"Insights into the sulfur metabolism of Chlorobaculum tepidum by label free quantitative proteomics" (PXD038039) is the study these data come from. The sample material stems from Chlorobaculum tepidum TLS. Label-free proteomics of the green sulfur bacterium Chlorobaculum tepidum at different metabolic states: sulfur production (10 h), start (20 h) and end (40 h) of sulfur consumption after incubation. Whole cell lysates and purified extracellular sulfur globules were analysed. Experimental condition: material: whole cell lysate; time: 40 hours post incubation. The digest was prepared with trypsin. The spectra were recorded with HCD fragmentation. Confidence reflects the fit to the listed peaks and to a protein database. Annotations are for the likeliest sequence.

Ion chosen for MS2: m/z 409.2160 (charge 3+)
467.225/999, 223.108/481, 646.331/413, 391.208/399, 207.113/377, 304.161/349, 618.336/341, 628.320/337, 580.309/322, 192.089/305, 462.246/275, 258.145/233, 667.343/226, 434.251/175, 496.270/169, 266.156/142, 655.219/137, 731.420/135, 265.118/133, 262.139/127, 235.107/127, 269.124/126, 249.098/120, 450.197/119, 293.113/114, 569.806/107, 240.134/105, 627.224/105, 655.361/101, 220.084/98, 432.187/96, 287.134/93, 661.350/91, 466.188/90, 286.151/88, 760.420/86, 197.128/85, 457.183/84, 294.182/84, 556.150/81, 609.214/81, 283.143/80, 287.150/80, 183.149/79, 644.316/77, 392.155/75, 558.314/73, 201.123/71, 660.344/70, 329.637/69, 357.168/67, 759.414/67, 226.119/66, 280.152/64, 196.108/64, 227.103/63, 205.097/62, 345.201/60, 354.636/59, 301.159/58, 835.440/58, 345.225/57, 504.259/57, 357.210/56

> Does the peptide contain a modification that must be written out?
No modifications to list.

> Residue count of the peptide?
Its length is 10 residues.

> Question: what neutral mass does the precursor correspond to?
Computed: 1224.626 Da. Method: (m/z − 1.00728) × 3.

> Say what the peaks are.
304.161  y2 +ER
467.225  y3 +Y
580.309  y4 +L
667.343  y5 +S
496.270  y8(2+) +RAP
569.806  y9(2+) +F
235.107  b2 +SF
391.208  b3 +R
196.108  b3(2+)
462.246  b4 +A
280.152  b5(2+) +P
646.331  b6 +S
759.414  b7 +L
286.151  y2-H2O
287.134  y2-NH3
450.197  y3-NH3
628.320  b6-H2O
207.113  a2
434.251  a4
618.336  a6
731.420  a7
201.123  internal SL
265.118  internal YE-CO
293.113  internal YE

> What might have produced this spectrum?
SFRAPSLYER (confidence 0.99)

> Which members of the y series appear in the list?
y2, y3, y4, y5, y8 and y9.

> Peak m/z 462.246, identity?
m/z 462.246 is b4: the first 4 residues (SFRA), charge 1+.

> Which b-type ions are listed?
b2, b3, b4, b5, b6 and b7.

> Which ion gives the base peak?
For m/z 467.225, the assignment is y3: the last 3 residues (YER), charge 1+.